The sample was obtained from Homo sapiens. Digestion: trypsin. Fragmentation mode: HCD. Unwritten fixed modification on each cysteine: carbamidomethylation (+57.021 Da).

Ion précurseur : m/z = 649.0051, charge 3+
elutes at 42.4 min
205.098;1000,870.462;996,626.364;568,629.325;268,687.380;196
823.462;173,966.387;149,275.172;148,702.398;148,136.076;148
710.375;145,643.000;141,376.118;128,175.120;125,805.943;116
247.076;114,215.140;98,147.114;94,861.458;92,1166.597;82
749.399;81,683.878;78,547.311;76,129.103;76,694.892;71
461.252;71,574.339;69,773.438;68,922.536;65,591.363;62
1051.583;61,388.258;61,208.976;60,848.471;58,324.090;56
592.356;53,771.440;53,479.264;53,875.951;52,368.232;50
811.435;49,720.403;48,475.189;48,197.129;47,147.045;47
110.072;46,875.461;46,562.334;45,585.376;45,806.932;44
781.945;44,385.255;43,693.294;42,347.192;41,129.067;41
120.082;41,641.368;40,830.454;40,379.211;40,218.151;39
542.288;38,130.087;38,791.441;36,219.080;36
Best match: [Acetyl]-YEIMDGAPVRGESIPIR
Match confidence: highly likely, 90%
Mods: acetylation on the N-terminus; Formula: C85H137N23O27S; Calculated mass: 1943.9775 Da; Mass error: +8.2 ppm; Matched intensity: 36%; Protein match: Vacuolar protein sorting-associated protein 26B (VPS26B, Q4G0F5); Position in protein: 231-247; Taxon: Homo sapiens; Order not shown by the fragments: G6-A7, P8-R10, G11-E12, S13-I14, P15-I16
Explained peaks:
Imm-Y: 136.076
y(1): 175.120
y(3)-NH3: 368.232
y(3): 385.255
y(10)²⁺: 562.334
y(5): 585.376
y(12)²⁺: 626.364
precursor-H2O³⁺: 643.000
y(13)²⁺: 683.878
y(14)²⁺: 749.399
y(7): 771.440
y(15)²⁺: 805.943
y(16)-H2O²⁺: 861.458
y(16)²⁺: 870.462